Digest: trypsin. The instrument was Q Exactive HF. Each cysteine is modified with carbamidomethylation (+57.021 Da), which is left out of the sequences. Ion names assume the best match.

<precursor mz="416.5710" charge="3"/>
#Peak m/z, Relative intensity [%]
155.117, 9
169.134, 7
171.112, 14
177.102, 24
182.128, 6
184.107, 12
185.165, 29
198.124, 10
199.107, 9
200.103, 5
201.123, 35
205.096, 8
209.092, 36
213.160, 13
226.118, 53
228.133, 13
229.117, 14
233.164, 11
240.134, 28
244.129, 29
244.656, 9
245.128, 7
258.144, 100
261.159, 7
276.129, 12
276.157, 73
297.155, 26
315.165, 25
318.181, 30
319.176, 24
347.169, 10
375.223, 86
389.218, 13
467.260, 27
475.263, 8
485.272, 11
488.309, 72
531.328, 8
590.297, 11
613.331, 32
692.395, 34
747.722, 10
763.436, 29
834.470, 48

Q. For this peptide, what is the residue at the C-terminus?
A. Lysine, written K.

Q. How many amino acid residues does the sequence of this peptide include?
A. It contains 12 residues.

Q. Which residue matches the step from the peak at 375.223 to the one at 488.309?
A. With a residue mass of 113.084, leucine or isoleucine (L/I) matches the gap of 113.086.

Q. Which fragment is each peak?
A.
m/z 171.112: b2
m/z 177.102: internal GF-CO
m/z 185.165: internal LV-CO
m/z 199.107: b4-NH3 2+
m/z 200.103: internal AAG
m/z 201.123: internal ID-CO
m/z 205.096: internal GF
m/z 213.160: internal LV
m/z 229.117: internal ID
m/z 233.164: internal FL-CO
m/z 244.129: internal DK
m/z 244.656: y4 2+
m/z 258.144: a3
m/z 261.159: internal FL
m/z 276.157: y2
m/z 315.165: internal DKA
m/z 318.181: internal GFL
m/z 347.169: internal AAGF
m/z 375.223: y3
m/z 389.218: internal AGFL
m/z 467.260: b5-H2O
m/z 485.272: b5
m/z 488.309: y4
m/z 613.331: b7
m/z 692.395: y6
m/z 763.436: y7
m/z 834.470: y8

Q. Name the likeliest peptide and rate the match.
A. GIDKAAGFLVEK (confident, 99%)

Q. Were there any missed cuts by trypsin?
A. 1 skipped, after K4.